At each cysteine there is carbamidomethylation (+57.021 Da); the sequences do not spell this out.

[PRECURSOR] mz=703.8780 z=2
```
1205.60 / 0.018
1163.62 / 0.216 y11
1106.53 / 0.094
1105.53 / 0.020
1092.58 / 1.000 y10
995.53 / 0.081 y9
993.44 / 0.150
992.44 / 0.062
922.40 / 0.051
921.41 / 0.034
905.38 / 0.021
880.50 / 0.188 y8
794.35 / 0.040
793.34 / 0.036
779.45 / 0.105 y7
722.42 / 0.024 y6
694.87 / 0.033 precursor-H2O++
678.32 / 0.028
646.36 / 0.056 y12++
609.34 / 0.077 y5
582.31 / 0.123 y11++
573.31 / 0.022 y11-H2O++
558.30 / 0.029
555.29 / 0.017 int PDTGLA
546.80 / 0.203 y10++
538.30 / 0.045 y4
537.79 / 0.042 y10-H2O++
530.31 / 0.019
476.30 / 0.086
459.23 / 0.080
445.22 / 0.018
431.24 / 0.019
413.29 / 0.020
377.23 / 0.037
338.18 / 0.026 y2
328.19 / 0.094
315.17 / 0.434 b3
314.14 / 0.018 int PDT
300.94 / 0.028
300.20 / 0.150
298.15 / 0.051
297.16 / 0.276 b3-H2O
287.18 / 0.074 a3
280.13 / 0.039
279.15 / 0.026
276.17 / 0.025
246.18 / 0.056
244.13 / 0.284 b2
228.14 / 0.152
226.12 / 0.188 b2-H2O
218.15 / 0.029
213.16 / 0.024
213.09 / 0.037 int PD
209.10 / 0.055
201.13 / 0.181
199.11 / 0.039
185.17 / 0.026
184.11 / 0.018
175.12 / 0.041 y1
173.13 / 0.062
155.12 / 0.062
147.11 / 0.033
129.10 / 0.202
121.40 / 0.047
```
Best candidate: DKAPDTGLATVYR - very strong, 99%
Mods: none; Calculated mass: 1405.7201 Da; Matched intensity: 62%; Observed mass: 1405.741 Da
Further peaks fit a co-eluting peptide: SLVIAQDSADETR, 2+, precursor 702.86. Ions: b2 201.13, y2 276.17, b3 300.20, y6 678.32, y7 793.34, y8 921.41, y9 992.44, y10 1105.53

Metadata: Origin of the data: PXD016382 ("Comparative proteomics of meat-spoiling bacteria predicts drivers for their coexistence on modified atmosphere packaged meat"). Sample conditions: material: bacterial cells; medium: meat simulation medium; time: exponential growth phase. The protein sample was treated with trypsin for digestion. Data were collected with HCD fragmentation on Q Exactive HF-X.